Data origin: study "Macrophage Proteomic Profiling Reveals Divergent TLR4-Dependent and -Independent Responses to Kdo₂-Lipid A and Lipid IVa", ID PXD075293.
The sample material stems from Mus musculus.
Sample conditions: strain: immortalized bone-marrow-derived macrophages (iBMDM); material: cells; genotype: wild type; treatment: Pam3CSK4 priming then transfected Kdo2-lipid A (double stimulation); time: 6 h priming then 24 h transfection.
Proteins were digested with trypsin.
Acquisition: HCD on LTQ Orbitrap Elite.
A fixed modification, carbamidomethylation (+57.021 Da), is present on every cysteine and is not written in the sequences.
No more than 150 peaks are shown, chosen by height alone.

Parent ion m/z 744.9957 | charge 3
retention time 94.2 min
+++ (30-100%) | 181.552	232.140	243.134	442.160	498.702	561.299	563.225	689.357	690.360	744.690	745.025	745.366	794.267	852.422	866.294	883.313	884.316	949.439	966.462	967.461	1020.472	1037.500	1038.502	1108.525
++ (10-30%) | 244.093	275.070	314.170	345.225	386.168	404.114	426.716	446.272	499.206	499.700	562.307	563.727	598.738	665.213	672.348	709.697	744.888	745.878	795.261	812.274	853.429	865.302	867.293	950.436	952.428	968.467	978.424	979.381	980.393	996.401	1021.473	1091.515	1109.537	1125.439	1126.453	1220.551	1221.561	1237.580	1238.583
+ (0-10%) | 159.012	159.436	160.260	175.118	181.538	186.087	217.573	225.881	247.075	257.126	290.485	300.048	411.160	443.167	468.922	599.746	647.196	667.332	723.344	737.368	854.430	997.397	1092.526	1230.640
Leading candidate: EM[Dioxidation]EENFALEAANYQDTIGR 0.90
Mods: dioxidation on M2 | Calculated mass: 2231.9641 Da | Mass error: +0.5 ppm | Explained intensity: 62% | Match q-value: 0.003 | Taxon: Mus musculus | Stretches of unproven order: E1-N5
Fragment annotation: 175.12 is y1 | 232.14 is y2 | 345.23 is y3 | 446.27 is y4 | 561.30 is y5 | 689.36 is y6 | 852.42 is y7 | 426.72 is y7^2 | 966.46 is y8 | 1037.50 is y9 | 1237.58 is y11 | 665.21 is b5 | 812.27 is b6 | 883.31 is b7 | 996.40 is b8 | 1125.44 is b9 | 949.44 is y8-NH3 | 1020.47 is y9-NH3 | 1091.52 is y10-NH3 | 1220.55 is y11-NH3 | 275.07 is b2-H2O | 404.11 is b3-H2O | 647.20 is b5-H2O | 794.27 is b6-H2O | 865.30 is b7-H2O | 866.29 is b7-NH3 | 186.09 is int AN | 243.13 is int LE | 244.09 is int EN | 257.13 is int AAN | 314.17 is int ALE | 386.17 is int EAAN | 562.31 is y5 M+1 | 690.36 is y6 M+1 | 853.43 is y7 M+1 | 854.43 is y7 M+2 | 867.29 is b7-NH3 M+1 | 884.32 is b7 M+1 | 950.44 is y8-NH3 M+1 | 967.46 is y8 M+1 | 968.47 is y8 M+2 | 997.40 is b8 M+1 | 1021.47 is y9-NH3 M+1 | 1038.50 is y9 M+1 | 1092.53 is y10-NH3 M+1 | 1221.56 is y11-NH3 M+1 | 1238.58 is y11 M+1